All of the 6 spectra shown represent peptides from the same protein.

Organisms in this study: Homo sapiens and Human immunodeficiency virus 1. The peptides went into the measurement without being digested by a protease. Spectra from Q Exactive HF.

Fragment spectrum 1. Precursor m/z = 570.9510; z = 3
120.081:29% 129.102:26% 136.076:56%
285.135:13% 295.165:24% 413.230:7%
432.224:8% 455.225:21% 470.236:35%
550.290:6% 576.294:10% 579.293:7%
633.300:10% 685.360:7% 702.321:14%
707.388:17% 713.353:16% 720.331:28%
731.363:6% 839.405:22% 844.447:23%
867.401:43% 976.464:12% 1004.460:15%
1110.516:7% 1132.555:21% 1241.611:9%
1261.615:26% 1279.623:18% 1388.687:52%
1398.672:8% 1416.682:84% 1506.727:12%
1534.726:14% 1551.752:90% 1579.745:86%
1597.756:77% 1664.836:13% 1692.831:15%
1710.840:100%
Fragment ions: y2 +YL 295.165, y3 +H 432.224, y4 +F 579.293, y5 +K 707.388, y6 +H 844.447, y9 +YSF 1241.611, b4 470.236, b5 +Y 633.300, b6 +S 720.331, b7 +F 867.401, b8 +H 1004.460, b9 +K 1132.555, b10 +F 1279.623, b11 +H 1416.682, b12 +Y 1579.745, b6-H2O 702.321, b10-H2O 1261.615, b11-H2O 1398.672, a7 839.405, a8 976.464, a11 1388.687, a12 1551.752, parent 1710.840, int(FH) 285.135, int(FHK) 413.230, int(HKFH) 550.290, int(KFHY) 576.294, F immonium 120.081, Y immonium 136.076
Shortlist:
1) PRTDYSFHKFHYL (prob. 0.99)

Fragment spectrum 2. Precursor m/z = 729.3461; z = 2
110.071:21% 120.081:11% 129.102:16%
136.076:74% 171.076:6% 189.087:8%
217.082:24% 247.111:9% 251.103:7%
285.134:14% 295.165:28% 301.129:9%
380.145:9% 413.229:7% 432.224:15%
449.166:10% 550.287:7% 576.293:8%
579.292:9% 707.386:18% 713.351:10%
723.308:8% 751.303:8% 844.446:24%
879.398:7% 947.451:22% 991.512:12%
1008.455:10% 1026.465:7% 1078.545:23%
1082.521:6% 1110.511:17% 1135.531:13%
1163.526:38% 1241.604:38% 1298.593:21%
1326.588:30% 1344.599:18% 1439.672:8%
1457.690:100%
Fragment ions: y2 +YL 295.165, y3 +H 432.224, y4 +F 579.292, y5 +K 707.386, y6 +H 844.446, y7 +F 991.512, y8 +S 1078.545, y9 +Y 1241.604, b2 +TD 217.082, b3 +Y 380.145, b6 +SFH 751.303, b7 +K 879.398, b8 +F 1026.465, b9 +H 1163.526, b10 +Y 1326.588, b4-H2O 449.166, b8-H2O 1008.455, a2 189.087, a6 723.308, a9 1135.531, a10 1298.593, parent 1457.690, int(YS) 251.103, int(FH) 285.134, int(HY) 301.129, int(FHK) 413.229, int(HKFH) 550.287, int(KFHY) 576.293, H immonium 110.071, F immonium 120.081, Y immonium 136.076
Shortlist:
1) TDYSFHKFHYL (prob. 0.99)

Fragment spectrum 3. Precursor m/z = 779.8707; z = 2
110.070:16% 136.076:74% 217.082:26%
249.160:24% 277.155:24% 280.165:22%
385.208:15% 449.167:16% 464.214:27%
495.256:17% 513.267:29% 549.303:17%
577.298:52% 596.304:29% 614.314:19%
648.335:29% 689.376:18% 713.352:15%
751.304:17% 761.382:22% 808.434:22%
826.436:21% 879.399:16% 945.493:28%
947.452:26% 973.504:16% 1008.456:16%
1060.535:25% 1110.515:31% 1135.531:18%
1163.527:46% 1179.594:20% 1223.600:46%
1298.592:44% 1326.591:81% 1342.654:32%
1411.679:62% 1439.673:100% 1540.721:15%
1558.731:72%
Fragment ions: y6 808.434, y7 +H 945.493, y9 +SF 1179.594, y10 +Y 1342.654, b2 +TD 217.082, b6 751.304, b7 +K 879.399, b9 +FH 1163.527, b10 +Y 1326.591, b11 +L 1439.673, b4-H2O 449.167, b8-H2O 1008.456, a9 1135.531, a10 1298.592, a11 1411.679, parent 1558.731, int(YL-CO) 249.160, int(YL) 277.155, H immonium 110.070, Y immonium 136.076
Shortlist:
1) TDYSFHKFHYLT (prob. 0.99)

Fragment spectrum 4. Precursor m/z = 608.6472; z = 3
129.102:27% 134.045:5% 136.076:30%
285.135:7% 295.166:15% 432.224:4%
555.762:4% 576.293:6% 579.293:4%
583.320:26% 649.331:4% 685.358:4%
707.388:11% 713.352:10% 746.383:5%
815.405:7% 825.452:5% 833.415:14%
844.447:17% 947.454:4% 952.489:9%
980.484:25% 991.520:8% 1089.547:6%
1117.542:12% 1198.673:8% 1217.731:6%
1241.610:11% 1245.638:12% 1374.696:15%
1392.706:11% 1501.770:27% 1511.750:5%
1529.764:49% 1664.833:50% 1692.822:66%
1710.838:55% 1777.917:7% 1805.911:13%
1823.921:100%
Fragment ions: y2 +YL 295.166, y3 +H 432.224, y4 +F 579.293, y5 +K 707.388, y6 +H 844.447, y7 +F 991.520, y9 +YS 1241.610, y13 1710.838, b5 583.320, b6 +Y 746.383, b7 +S 833.415, b8 +F 980.484, b9 +H 1117.542, b10 +K 1245.638, b11 +F 1392.706, b12 +H 1529.764, b13 +Y 1692.822, b7-H2O 815.405, b11-H2O 1374.696, b12-H2O 1511.750, a8 952.489, a9 1089.547, a12 1501.770, a13 1664.833, parent 1823.921, int(FH) 285.135, int(KFHY) 576.293, Y immonium 136.076
Shortlist:
1) LPRTDYSFHKFHYL (prob. 0.99)

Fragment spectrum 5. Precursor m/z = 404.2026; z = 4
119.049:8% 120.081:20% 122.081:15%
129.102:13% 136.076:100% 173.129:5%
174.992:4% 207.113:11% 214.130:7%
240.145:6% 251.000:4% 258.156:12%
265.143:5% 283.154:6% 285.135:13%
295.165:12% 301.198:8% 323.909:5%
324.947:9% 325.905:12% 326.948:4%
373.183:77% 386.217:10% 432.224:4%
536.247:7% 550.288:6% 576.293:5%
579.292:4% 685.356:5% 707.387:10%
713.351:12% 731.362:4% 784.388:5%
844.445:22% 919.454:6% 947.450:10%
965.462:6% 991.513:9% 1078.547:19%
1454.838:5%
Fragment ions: y2 +YL 295.165, y3 +H 432.224, y4 +F 579.292, y5 +K 707.387, y6 +H 844.445, y7 +F 991.513, y8 +S 1078.547, b2 +RT 258.156, b3 +D 373.183, b4 +Y 536.247, b2-H2O 240.145, int(FH) 285.135, int(HKFH) 550.288, int(KFHY) 576.293, F immonium 120.081, Y immonium 136.076
Shortlist:
1) RTDYSFHKFHYL (prob. 0.99)

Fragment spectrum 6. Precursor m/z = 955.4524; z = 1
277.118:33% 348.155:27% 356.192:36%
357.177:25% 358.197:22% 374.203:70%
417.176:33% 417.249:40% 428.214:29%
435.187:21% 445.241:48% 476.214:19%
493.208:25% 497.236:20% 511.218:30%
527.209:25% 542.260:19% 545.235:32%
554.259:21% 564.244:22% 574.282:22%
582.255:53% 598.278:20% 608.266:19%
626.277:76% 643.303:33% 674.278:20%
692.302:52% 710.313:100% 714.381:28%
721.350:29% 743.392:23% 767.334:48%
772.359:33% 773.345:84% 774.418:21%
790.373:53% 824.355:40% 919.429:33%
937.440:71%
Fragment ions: y4 374.203, y5 +A 445.241, y6 +E 574.282, y7 +F 721.350, b4 511.218, b5 +A 582.255, b6 +Q 710.313, b7 +G 767.334, b8 +G 824.355, y4-H2O 356.192, y4-NH3 357.177, y5-NH3 428.214, y8-H2O 790.373, b4-H2O 493.208, b5-H2O 564.244, b6-H2O 692.302, a5 554.259, parent-H2O 937.440, int(FE) 277.118, int(FEA) 348.155, int(SFEA) 435.187, int(FEAQ) 476.214
Shortlist:
1) FSFEAQGGL (prob. 0.99)

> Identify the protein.
HLA class II histocompatibility antigen, DP alpha 1 chain (HLA-DPA1, P20036, Homo sapiens).

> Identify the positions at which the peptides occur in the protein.
FSFEAQGGL (83-91), LPRTDYSFHKFHYL (169-182), PRTDYSFHKFHYL (170-182), RTDYSFHKFHYL (171-182), TDYSFHKFHYL (172-182), TDYSFHKFHYLT (172-183).

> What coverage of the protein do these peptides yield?
The protein has 260 residues and they cover 24 of them (9%).